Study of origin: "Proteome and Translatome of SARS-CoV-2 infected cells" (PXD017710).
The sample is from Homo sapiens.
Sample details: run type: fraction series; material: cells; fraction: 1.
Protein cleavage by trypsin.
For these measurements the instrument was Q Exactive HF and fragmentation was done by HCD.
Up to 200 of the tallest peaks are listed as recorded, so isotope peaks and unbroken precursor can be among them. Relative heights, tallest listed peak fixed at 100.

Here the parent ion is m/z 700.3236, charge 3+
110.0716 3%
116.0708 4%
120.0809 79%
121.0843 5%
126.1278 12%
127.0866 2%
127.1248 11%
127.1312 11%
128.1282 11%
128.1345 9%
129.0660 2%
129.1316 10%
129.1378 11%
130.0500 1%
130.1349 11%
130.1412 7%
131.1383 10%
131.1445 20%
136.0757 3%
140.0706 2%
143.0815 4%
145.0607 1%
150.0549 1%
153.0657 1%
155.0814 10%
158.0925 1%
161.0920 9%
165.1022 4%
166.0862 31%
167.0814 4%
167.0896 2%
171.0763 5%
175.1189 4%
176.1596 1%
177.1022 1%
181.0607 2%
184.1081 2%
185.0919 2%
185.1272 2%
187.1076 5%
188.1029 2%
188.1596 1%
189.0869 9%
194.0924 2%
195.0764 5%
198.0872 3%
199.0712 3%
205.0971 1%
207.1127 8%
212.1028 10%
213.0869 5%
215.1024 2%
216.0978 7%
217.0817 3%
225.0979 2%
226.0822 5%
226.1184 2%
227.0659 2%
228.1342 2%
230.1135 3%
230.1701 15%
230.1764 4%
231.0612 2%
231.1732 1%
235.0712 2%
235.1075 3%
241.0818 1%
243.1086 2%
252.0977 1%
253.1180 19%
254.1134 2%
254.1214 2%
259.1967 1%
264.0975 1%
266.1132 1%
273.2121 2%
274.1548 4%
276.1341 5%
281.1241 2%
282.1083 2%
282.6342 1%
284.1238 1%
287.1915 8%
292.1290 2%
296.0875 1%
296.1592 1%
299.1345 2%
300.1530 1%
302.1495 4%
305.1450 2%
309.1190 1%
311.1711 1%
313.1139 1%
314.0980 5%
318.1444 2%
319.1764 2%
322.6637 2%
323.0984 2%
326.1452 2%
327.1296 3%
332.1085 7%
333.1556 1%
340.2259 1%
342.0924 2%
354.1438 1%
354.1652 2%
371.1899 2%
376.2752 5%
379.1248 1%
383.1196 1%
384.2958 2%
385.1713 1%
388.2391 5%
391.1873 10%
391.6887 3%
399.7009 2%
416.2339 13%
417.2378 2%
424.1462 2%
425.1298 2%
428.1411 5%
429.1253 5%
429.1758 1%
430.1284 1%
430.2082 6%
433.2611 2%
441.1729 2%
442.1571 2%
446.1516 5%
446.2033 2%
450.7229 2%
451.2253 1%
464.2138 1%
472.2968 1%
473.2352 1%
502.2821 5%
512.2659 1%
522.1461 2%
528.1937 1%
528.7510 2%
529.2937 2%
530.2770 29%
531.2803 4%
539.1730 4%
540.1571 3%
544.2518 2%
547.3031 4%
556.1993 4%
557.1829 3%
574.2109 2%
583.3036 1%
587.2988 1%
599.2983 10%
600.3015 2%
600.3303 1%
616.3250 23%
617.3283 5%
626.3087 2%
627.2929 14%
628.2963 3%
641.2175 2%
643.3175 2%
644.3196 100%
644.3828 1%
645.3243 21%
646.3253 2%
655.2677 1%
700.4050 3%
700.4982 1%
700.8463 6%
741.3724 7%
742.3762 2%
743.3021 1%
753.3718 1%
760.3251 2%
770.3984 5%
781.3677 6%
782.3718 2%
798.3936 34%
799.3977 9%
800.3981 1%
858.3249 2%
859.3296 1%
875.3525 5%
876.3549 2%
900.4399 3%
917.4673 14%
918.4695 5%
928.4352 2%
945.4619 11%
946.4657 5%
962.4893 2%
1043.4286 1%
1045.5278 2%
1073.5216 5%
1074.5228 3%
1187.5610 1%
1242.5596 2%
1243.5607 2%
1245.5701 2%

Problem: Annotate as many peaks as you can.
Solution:
120.08 imm. F
121.08 imm. F 13C
126.13 reporter ion
127.09 int PG-CO
127.12 reporter ion
127.13 reporter ion
128.13 reporter ion
128.13 reporter ion
129.13 reporter ion
129.14 reporter ion
130.13 reporter ion
130.14 reporter ion
131.14 reporter ion
131.14 reporter ion
155.08 int PG
161.09 int TS-CO
166.09 y1
167.09 y1 13C
171.08 int TS-H2O
177.10 int GF-CO
184.11 int NP-CO
187.11 int DV-CO
188.10 int NT-CO
189.09 int TS
198.09 int NT-H2O
199.07 int TD-H2O
205.10 int GF
212.10 int NP
215.10 int DV
216.10 int NT
217.08 int TD
228.13 int VQ
230.11 int QT
230.17 cleaved tag
231.06 int DD
231.17 cleaved tag 13C
235.11 y2-H2O
243.11 int QN
253.12 y2
254.12 y2 13C
259.20 a1
276.13 int FQ
287.19 b1
302.15 int PGF
314.10 int TDD-H2O
326.15 int NNP
332.11 int TDD
333.16 int GFQ
354.17 y3
388.24 a2
416.23 b2
417.24 b2 13C
430.21 int PGFQ
446.15 int NTDD
464.21 y4-H2O
502.28 a3
512.27 b3-H2O
530.28 b3
531.28 b3 13C
544.25 int PGFQN
616.33 a4
617.33 a4 13C
626.31 b4-H2O
627.29 b4-NH3
628.30 b4-NH3 13C
644.32 b4
645.32 b4 13C
646.33 b4 13C2
741.37 b5
742.38 b5 13C
770.40 a6
781.37 b6-NH3
782.37 b6-NH3 13C
798.39 b6
799.40 b6 13C
800.40 b6 13C2
917.47 a7
918.47 a7 13C
928.44 b7-NH3
945.46 b7
946.47 b7 13C
1045.53 a8
1073.52 b8
1074.52 b8 13C
1187.56 b9

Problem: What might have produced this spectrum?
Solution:
- (tmt)-GENNPGFQNTDDVQTSF | 99%

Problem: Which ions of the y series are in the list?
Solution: y1, y2 and y3.

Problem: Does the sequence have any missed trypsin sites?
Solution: No site was missed.

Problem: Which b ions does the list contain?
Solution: b1, b2, b3, b4, b5, b6, b7, b8 and b9.

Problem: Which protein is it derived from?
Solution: Angiotensin-converting enzyme 2 (ACE2, Q9BYF1), residues 789 to 805.